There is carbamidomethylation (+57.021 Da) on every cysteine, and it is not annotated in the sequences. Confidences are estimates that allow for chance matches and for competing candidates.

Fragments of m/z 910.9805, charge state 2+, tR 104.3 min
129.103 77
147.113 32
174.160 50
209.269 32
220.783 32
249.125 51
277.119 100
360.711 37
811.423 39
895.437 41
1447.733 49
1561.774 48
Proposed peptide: FELYEGRPVNIENIK
How sure: 90%
Modified residues: none
Precursor mass error: -0.2 ppm
Bonds covered: 5 of 14
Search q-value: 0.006
Protein's organism: Caenorhabditis elegans
Peak labels: 277.119 b2; 129.103 y1-H2O; 249.125 a2; 1447.733 b12; 1561.774 b13; 895.437 b7; 147.113 y1

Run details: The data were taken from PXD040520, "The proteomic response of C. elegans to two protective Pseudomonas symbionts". Derived from Caenorhabditis elegans. Recorded for this sample: material: whole body; genotype: wild type; treatment: Escherichia coli OP50 (control); time: 12 h post L4 (young adult); medium: peptone-free medium plates. The protein sample was treated with trypsin for digestion. Instrument and fragmentation method: Orbitrap Fusion Lumos, HCD.